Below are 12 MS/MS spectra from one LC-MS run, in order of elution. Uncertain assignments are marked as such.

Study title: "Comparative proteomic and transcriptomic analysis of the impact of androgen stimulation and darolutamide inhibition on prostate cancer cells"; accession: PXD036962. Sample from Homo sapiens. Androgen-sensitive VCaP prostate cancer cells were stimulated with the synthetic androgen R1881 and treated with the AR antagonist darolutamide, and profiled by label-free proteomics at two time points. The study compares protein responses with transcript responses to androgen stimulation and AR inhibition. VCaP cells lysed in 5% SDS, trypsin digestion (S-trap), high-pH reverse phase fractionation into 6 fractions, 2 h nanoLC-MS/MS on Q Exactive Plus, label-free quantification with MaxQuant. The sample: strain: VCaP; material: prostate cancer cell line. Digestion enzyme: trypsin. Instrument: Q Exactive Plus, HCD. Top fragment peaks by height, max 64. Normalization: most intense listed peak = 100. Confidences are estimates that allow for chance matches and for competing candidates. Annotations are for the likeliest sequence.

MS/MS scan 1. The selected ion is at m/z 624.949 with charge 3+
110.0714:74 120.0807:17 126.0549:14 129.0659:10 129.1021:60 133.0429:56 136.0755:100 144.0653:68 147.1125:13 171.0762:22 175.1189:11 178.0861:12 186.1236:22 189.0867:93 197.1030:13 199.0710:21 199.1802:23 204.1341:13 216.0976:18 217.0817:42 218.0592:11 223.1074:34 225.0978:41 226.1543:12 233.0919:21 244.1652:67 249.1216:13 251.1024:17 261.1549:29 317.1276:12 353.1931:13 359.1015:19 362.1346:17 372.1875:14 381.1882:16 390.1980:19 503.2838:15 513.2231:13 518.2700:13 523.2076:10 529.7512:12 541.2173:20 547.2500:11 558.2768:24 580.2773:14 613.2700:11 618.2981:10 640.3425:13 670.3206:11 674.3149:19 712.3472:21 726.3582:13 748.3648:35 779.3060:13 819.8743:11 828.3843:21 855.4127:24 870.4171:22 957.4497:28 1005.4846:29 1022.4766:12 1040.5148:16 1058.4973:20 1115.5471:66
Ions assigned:
y_2: 204.13
y_3: 261.15
y_4: 390.20
y_5: 503.28
y_6: 640.34
y_10: 1115.55
y_10^2: 558.28
y_12^2: 670.32
y_14^2: 748.36
y_15^2: 828.38
b_2: 217.08
y_2-18: 186.12
y_4-18: 372.19
y_11-17^2: 618.30
y_15-17^2: 819.87
b_2-18: 199.07
b_3-18: 359.10
a_2: 189.09
int(C(cam)GV): 317.13
int(GVSH): 381.19
int(PYSQH): 613.27
int(PYSQHL): 726.36
Imm-H: 110.07
Imm-C(cam): 133.04
Imm-Y: 136.08
What it could be:
#1 DTC(cam)GVSHPYSQHLEGKG via the M+1 peak (confident)
Formula: C78H118N24O28S; Theoretical neutral mass: 1870.8268 Da; Share of listed intensity explained: 48%; Backbone bonds with an ion: 9 of 16; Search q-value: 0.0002

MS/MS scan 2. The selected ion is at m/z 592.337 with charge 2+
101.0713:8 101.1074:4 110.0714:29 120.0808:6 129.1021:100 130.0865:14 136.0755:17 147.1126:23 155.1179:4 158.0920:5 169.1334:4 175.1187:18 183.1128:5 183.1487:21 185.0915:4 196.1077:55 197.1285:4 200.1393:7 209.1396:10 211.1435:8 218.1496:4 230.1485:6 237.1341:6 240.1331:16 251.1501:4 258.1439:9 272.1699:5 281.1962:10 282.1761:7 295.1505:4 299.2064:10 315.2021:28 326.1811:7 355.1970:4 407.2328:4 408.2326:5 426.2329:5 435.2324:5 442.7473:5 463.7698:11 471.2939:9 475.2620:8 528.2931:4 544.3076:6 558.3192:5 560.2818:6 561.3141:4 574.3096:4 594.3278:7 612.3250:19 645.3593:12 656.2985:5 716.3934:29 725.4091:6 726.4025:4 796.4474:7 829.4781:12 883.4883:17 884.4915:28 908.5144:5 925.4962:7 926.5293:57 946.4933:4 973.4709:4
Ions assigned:
y_1: 147.11
y_2: 218.15
y_3: 315.20
y_5: 544.31
y_6: 645.36
y_7: 716.39
y_8: 829.48
y_9: 926.53
y_9^2: 463.77
b_2: 258.14
b_3: 355.20
y_1-18: 129.10
y_1-17: 130.09
y_2-18: 200.14
y_4-17: 426.23
y_9-18: 908.51
b_2-18: 240.13
a_2: 230.15
Imm-Q: 101.07
Imm-K: 101.11
What it could be:
#1 (fo)-TKPLATTQPAK (probable)
Formula: C52H90N14O17; Theoretical neutral mass: 1182.6608 Da; Share of listed intensity explained: 47%; Backbone bonds with an ion: 8 of 10

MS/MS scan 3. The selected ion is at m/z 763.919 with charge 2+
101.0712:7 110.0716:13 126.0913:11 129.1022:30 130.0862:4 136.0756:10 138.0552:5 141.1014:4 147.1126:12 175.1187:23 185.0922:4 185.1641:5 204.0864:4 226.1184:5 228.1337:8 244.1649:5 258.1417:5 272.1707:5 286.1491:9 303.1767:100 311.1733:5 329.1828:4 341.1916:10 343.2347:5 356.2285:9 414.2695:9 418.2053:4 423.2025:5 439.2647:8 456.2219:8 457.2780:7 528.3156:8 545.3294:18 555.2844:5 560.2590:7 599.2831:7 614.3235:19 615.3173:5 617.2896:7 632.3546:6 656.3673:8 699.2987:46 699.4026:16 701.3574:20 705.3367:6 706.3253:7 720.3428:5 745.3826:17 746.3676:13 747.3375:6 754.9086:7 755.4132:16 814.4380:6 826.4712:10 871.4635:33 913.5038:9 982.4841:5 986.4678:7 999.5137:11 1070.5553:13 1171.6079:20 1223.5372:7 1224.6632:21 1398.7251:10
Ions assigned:
y_1: 175.12
y_2: 303.18
y_3: 418.21
y_5: 614.32
y_6: 701.36
y_7: 814.44
y_8: 871.46
y_9: 999.51
y_10: 1070.56
y_11: 1171.61
y_13: 1398.73
b_3: 356.23
b_4: 457.28
b_5: 528.32
b_6: 656.37
b_8: 826.47
b_9: 913.50
b_12: 1224.66
y_2-17: 286.15
y_9-17: 982.48
b_4-18: 439.26
precursor-18^2: 754.91
precursor-17^2: 755.41
int(SP): 185.09
int(GK(ac)): 228.13
int(GLS): 258.14
int(GK(ac)T-18): 311.17
int(GK(ac)T): 329.18
Imm-Q: 101.07
Imm-K(ac)-17: 126.09
What it could be:
#1 KGK(ac)TAQGLSPVDQR (likely)

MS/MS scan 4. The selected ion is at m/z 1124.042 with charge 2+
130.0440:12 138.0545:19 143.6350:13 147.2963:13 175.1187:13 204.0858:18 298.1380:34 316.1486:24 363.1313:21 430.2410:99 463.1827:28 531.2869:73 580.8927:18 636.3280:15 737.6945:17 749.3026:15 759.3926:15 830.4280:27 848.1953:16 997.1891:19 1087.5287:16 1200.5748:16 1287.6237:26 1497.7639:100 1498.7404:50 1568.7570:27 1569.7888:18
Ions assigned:
y_1: 175.12
y_4: 430.24
y_5: 531.29
y_7: 759.39
y_8: 830.43
y_11: 1200.57
y_12: 1287.62
y_14: 1497.76
b_3: 316.15
b_4: 463.18
b_7: 749.30
b_3-18: 298.14
int(M(ox)SQ): 363.13
What it could be:
#1 DSLM(ox)SQAPISNQQAEVTPTGR via the M+1 peak (confident)
Formula: C91H152N28O36S; Theoretical neutral mass: 2245.0645 Da; Share of listed intensity explained: 64%; Backbone bonds with an ion: 10 of 20; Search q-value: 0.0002

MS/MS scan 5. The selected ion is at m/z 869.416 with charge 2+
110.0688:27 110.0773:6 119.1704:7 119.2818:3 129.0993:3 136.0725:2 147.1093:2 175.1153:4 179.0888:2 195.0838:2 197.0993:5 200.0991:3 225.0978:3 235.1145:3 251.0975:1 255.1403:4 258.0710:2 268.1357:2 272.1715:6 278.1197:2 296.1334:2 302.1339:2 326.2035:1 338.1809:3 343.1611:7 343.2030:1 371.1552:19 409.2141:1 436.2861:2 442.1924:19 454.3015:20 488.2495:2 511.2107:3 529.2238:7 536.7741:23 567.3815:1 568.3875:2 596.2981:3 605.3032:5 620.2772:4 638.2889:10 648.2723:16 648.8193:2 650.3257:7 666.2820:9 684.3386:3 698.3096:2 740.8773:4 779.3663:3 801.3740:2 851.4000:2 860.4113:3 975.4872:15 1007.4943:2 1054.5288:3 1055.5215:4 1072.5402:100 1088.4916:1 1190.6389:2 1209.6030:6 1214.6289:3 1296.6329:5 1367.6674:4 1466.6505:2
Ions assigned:
y_2: 272.17
y_6: 650.33
y_7: 779.37
y_9: 975.49
y_9^2: 488.25
y_10: 1072.54
y_10^2: 536.77
y_11: 1209.60
y_11^2: 605.30
y_12: 1296.63
y_12^2: 648.82
y_13: 1367.67
y_13^2: 684.34
y_14^2: 740.88
b_2: 258.07
b_3: 371.16
b_4: 442.19
b_5: 529.22
b_6: 666.28
b_10: 1088.49
b_13^2: 698.31
b_14: 1466.65
y_10-18: 1054.53
y_10-17: 1055.52
y_11-18^2: 596.30
b_5-18: 511.21
b_6-18: 648.27
a_3: 343.16
a_6: 638.29
precursor-18^2: 860.41
int(SH): 225.10
int(ASH): 296.13
Imm-H: 110.07
What it could be:
#1 (fo)-NDIASHPPVEGSYAPR (probable)
Formula: C75H112N22O26; Theoretical neutral mass: 1736.8118 Da; Share of listed intensity explained: 77%; Backbone bonds with an ion: 10 of 15; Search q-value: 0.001

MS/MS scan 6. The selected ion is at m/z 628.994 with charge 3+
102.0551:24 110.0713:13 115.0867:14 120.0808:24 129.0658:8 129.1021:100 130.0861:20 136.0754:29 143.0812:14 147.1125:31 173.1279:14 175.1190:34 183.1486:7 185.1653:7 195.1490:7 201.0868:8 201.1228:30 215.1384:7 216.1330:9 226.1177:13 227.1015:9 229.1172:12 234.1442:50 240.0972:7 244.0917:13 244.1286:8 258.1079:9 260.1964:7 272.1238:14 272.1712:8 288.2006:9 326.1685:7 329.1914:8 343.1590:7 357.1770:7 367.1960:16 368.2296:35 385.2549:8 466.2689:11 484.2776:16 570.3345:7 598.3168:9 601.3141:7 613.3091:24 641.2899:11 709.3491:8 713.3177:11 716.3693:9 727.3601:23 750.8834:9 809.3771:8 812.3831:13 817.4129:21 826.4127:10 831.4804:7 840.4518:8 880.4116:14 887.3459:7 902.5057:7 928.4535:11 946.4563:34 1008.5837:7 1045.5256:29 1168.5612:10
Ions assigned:
y_1: 147.11
y_2: 234.14
y_6: 716.37
y_7: 817.41
y_8: 946.46
y_9: 1045.53
y_13^2: 750.88
b_4: 484.28
b_5: 598.32
b_6: 727.36
b_7: 840.45
b_14^2: 826.41
y_1-18: 129.10
y_1-17: 130.09
y_2-18: 216.13
y_8-18: 928.45
b_3-18: 367.20
b_4-18: 466.27
b_6-18: 709.35
a_2: 229.12
int(VNE): 343.16
int(NEI): 357.18
Imm-E: 102.06
What it could be:
#1 (fo)-IDKVNEIVETNRPDSK (probable)
Formula: C79H133N23O30; Theoretical neutral mass: 1883.9589 Da; Share of listed intensity explained: 48%; Backbone bonds with an ion: 10 of 15

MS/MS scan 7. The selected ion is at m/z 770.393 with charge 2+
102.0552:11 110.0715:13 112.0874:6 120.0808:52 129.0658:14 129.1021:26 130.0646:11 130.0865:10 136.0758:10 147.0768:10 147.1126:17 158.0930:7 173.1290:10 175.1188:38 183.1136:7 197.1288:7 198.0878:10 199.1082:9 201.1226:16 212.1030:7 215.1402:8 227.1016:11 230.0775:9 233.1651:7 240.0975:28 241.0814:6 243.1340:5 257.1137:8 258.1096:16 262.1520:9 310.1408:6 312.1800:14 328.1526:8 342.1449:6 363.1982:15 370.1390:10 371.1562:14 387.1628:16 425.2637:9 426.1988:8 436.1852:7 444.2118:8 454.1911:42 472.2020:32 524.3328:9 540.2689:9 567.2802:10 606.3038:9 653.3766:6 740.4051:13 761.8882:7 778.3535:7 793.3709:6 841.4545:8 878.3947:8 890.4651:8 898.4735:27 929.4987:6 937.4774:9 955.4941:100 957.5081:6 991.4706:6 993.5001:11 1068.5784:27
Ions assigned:
y_1: 175.12
y_2: 312.18
y_3: 425.26
y_4: 524.33
y_5: 653.38
y_6: 740.41
y_7: 841.45
y_8: 898.47
y_9: 955.49
y_10: 1068.58
b_2: 257.11
b_3: 371.16
b_4: 472.20
y_1-17: 158.09
y_9-18: 937.48
b_4-18: 454.19
b_5-18: 567.28
a_4: 444.21
precursor-17^2: 761.89
int(TL-18): 197.13
int(TL): 215.14
int(DN): 230.08
Imm-E: 102.06
Imm-H: 110.07
Imm-R-17: 112.09
What it could be:
#1 (fo)-LDNTLGGTSEVIHR (probable)
Formula: C64H106N20O24; Theoretical neutral mass: 1538.7689 Da; Share of listed intensity explained: 50%; Backbone bonds with an ion: 12 of 13; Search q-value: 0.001

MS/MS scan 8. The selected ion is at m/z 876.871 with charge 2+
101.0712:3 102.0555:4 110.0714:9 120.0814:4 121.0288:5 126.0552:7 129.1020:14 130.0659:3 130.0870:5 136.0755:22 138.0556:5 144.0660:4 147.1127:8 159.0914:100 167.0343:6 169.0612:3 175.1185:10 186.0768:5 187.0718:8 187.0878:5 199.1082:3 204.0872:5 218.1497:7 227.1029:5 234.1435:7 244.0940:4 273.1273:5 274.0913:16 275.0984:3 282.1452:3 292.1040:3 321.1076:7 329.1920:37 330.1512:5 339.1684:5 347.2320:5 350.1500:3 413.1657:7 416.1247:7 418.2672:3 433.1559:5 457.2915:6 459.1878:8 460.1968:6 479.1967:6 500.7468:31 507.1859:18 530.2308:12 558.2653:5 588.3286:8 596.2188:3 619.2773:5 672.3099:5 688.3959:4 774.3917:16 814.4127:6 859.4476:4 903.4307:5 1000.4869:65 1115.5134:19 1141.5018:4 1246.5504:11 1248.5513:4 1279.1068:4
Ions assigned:
y_1: 175.12
y_3: 329.19
y_4: 457.29
y_5: 588.33
y_7: 774.39
y_8: 903.43
y_9: 1000.49
y_9^2: 500.75
y_10: 1115.51
y_10^2: 558.27
y_11: 1246.55
b_2: 321.11
b_3: 507.19
a_3: 479.20
int(EG-18): 169.06
int(EG): 187.07
int(PE-28): 199.11
int(PE): 227.10
int(YW): 350.15
int(PEGE): 413.17
int(WMD): 433.16
int(YWMD): 596.22
Imm-E: 102.06
Imm-Y: 136.08
Imm-W: 159.09
What it could be:
#1 (fo)-EYWMDPEGEMKPGR (probable)
Formula: C76H109N19O25S2; Theoretical neutral mass: 1751.7283 Da; Share of listed intensity explained: 64%; Backbone bonds with an ion: 10 of 13; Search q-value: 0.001

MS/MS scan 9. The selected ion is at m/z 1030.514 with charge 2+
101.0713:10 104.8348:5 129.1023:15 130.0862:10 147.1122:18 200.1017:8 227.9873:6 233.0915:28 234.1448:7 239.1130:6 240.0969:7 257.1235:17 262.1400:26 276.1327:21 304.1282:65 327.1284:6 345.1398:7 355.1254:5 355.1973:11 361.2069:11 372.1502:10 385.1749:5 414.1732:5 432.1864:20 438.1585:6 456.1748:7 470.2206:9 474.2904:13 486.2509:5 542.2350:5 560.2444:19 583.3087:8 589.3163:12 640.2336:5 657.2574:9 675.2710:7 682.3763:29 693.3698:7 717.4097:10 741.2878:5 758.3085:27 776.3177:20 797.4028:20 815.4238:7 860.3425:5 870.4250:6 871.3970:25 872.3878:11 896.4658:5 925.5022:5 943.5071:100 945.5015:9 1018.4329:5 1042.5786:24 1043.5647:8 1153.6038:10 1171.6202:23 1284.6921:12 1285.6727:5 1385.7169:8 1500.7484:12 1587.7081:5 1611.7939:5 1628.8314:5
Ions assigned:
y_1: 147.11
y_2: 262.14
y_3: 361.21
y_4: 474.29
y_5: 589.32
y_6: 717.41
y_8: 943.51
y_9: 1042.58
y_10: 1171.62
y_11: 1284.69
y_14: 1628.83
b_2: 233.09
b_3: 304.13
b_4: 432.19
b_5: 560.24
b_6: 675.27
b_7: 776.32
y_1-18: 129.10
y_1-17: 130.09
y_8-18: 925.50
y_10-18: 1153.60
y_14-17: 1611.79
b_4-18: 414.17
b_5-18: 542.24
b_6-18: 657.26
b_7-18: 758.31
b_8-18: 871.40
a_3: 276.13
int(AQ): 200.10
int(QQ): 257.12
int(QDT-18): 327.13
int(QDT): 345.14
int(PEK): 355.20
int(QQD): 372.15
int(PEKD): 470.22
int(EKDL): 486.25
int(PEKDL): 583.31
int(PEKDLV): 682.38
Imm-Q: 101.07
What it could be:
#1 (fo)-FGAQQDTIEVPEKDLVDK (probable)
Formula: C90H142N22O33; Theoretical neutral mass: 2059.0110 Da; Share of listed intensity explained: 79%; Backbone bonds with an ion: 15 of 17; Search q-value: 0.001

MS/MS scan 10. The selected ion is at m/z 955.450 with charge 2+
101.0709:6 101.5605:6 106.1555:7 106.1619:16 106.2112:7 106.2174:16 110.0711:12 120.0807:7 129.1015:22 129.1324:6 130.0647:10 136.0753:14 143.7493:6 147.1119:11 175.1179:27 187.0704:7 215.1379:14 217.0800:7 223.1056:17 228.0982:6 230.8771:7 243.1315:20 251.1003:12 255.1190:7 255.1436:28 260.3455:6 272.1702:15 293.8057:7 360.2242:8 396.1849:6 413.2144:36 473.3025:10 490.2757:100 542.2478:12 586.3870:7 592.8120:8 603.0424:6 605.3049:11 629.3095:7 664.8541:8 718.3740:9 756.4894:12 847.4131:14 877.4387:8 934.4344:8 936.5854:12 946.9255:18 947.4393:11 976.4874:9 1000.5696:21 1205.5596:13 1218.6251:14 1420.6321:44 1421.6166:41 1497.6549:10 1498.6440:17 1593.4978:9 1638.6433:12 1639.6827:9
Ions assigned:
y_1: 175.12
y_2: 272.17
y_4: 490.28
y_5: 605.30
y_6: 718.37
y_8: 976.49
y_10: 1205.56
b_3: 413.21
b_4: 542.25
b_7: 934.43
b_11: 1420.63
y_2-17: 255.14
b_3-17: 396.18
precursor-17^2: 946.93
int(DA): 187.07
int(EI-28): 215.14
int(EI): 243.13
Imm-Q: 101.07
Imm-F: 120.08
Imm-Y: 136.08
What it could be:
#1 (fo)-RLDEYTQEEIDAFPR (probable)
Formula: C83H124N22O30; Theoretical neutral mass: 1908.8854 Da; Share of listed intensity explained: 48%; Backbone bonds with an ion: 9 of 14; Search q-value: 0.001

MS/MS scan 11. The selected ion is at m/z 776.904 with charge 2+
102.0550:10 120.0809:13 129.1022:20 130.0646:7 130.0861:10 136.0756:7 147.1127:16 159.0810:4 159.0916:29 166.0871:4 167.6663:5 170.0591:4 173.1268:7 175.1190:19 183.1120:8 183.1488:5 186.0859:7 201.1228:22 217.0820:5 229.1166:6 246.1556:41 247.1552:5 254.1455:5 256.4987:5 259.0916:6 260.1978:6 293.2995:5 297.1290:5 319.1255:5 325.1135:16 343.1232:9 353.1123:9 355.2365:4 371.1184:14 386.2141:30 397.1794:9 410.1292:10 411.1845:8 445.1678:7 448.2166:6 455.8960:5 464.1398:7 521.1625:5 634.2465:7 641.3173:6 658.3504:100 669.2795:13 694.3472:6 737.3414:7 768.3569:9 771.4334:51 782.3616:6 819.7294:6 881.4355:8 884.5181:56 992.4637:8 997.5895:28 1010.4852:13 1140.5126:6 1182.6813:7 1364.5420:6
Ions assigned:
y_1: 175.12
y_2: 246.16
y_4: 448.22
y_6: 658.35
y_7: 771.43
y_8: 884.52
y_9: 997.59
y_11: 1182.68
b_4: 371.12
b_7: 669.28
b_8: 782.36
y_6-17: 641.32
b_4-18: 353.11
b_5-18: 410.13
a_4: 343.12
int(LS-28): 173.13
int(LS-18): 183.11
int(GQ): 186.09
int(LS): 201.12
What it could be:
#1 D(-h2o)DGTGQLLLPLSDAR (unlikely)
#2 DD(-h2o)GTGQLLLPLSDAR (unlikely)
#3 DDGT(-h2o)GQLLLPLSDAR (unlikely)
The doubt is over which residue is modified.

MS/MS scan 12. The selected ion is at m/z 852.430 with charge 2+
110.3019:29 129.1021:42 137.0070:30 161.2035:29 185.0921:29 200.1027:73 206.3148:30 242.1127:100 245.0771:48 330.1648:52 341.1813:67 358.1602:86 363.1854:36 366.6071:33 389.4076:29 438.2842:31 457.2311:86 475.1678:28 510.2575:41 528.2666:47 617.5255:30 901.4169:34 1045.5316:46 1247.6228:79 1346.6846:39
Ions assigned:
y_8: 1045.53
y_10: 1247.62
y_11: 1346.68
b_2: 245.08
b_3: 358.16
b_4: 457.23
b_5: 528.27
b_8: 901.42
y_1-18: 129.10
b_5-18: 510.26
a_3: 330.16
What it could be:
#1 (fo)-SELVAMLEEEELRK (unlikely)